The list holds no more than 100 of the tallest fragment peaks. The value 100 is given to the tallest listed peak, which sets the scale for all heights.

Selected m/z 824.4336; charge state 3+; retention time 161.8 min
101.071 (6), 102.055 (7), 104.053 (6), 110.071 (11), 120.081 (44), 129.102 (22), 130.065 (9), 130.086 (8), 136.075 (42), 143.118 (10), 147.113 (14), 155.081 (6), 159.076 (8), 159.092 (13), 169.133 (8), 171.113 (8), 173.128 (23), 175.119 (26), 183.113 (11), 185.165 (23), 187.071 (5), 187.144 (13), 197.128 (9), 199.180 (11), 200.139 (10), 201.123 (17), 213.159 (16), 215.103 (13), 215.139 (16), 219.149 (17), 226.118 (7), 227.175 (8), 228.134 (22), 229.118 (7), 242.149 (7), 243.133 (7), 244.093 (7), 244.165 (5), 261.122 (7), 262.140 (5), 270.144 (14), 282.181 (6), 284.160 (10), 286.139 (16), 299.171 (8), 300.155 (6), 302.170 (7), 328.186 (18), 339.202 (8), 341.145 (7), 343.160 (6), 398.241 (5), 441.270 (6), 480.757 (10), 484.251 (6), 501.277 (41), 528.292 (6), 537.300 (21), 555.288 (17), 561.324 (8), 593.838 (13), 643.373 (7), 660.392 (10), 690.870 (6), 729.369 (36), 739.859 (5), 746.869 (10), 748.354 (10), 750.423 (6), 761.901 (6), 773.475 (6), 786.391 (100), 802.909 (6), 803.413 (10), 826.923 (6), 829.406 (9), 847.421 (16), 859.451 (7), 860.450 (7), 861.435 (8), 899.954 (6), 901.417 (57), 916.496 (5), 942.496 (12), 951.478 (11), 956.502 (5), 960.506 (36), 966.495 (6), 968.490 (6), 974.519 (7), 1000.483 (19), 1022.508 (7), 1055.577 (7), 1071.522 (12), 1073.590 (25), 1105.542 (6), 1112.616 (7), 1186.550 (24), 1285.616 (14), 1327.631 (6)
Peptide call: VLSM(+15.99)VDSVLLLVDAVDGPMPQTR (near certain)
Molecular formula: C107H183N27O35S2
Precursor mass error: -0.9 ppm
Intensity explained: 43%
Order not shown by the fragments: V1-L2, S3-S7, P18-M19, P20-T22
Peak identities: y7 at 786.391, y8 at 901.417, y4 at 501.277, y6 at 729.369, b9 at 960.506, y1 at 175.119, b10 at 1073.590, y11 at 1186.550, a2 at 185.165, y9 at 1000.483, internal LVD at 328.186, b8 at 847.421, internal VDA at 286.139, b2 at 213.159, y12 at 1285.616, b9-H2O at 942.496, y10 at 1071.522, b7 at 748.354, b8-H2O at 829.406, b10-H2O at 1055.577, internal LLVD at 441.270, y4-NH3 at 484.251, internal AVDG at 343.160, imm. M at 104.053, imm. Q at 101.071, b3-H2O at 282.181

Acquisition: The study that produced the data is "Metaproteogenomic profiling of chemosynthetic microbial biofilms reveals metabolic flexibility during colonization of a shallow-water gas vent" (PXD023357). Sample details: organism: microbial mat metagenome (Epsilon- and Gammaproteobacteria); material: filamentous microbial biofilm; setting: shallow-water marine gas vent, about 3 m depth; extract: total protein, Laemmli buffer and urea, in-gel trypsin digest; method: label-free nanoLC-MS/MS, C18, Q Exactive HF, data-dependent acquisition. Enzyme: trypsin.